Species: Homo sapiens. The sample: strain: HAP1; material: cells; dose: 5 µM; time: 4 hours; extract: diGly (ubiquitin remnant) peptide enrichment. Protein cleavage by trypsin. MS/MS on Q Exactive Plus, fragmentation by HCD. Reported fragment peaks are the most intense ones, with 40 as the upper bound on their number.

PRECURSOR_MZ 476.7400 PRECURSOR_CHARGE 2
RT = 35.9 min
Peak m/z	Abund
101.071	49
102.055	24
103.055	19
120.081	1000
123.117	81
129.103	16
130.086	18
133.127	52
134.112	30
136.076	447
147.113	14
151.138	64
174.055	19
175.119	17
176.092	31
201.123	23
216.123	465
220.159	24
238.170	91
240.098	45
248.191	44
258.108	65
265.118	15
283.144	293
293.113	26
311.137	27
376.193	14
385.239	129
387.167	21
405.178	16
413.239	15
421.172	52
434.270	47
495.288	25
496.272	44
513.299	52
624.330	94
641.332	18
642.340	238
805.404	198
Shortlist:
#1 FYEQFSK(+4) (secure, 99%)
PTMs: a SILAC label on K7; Formula: C46H57[2H]4N9O13; Calculated mass: 951.4640 Da; Error: +1.5 ppm; Explained intensity: 79%; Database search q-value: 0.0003; Protein: Heat shock protein HSP 90-alpha (HSP90AA1, P07900); Residues: 437-443; Species: Homo sapiens; Stretches of unproven order: none
Peak annotations:
  120.081 F immonium
  136.076 Y immonium
  283.144 a(2)
  642.340 y(5)
  805.404 y(6)
  385.239 y(3)
  624.330 y(5)-H2O
  238.170 y(2)
  258.108 int. EQ
  151.138 y(1)
  421.172 int. YEQ
  513.299 y(4)
  133.127 y(1)-H2O
  101.071 Q immonium
  240.098 int. EQ-H2O
  496.272 y(4)-NH3
  134.112 y(1)-NH3
  311.137 b(2)
  293.113 int. YE
  495.288 y(4)-H2O
  102.055 E immonium
  220.159 y(2)-H2O
  387.167 int. EQF-H2O
  405.178 int. EQF
  265.118 int. YE-CO